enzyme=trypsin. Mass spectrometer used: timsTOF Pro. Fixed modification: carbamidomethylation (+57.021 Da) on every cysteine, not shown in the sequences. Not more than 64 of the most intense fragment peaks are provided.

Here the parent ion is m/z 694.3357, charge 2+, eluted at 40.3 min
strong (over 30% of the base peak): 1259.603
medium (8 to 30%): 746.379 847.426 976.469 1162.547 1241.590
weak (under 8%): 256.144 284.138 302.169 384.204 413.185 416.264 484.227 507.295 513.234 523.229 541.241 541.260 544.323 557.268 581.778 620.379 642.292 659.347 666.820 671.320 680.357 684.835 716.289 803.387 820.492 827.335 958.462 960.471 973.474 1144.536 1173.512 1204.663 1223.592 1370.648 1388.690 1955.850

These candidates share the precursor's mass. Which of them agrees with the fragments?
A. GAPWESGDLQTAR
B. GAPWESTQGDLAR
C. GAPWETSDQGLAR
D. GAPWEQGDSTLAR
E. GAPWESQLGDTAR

C. How many b and y ions match? 6 for A, 7 for B, 11 for C, 6 for D and 6 for E.

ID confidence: 99%
Annotated peaks: y4 (416.264) | y5 (544.323) | y6 (659.347) | y7 (746.379) | y8 (847.426) | y9 (976.469) | y10 (1162.547) | y10++ (581.778) | y11 (1259.603) | b5 (541.241) | b6 (642.292) | y9-H2O (958.462) | y10-H2O (1144.536) | y11-H2O (1241.590) | b5-H2O (523.229) | internal PW-CO (256.144) | internal PW (284.138) | internal PWE (413.185) | internal PWETSD (716.289)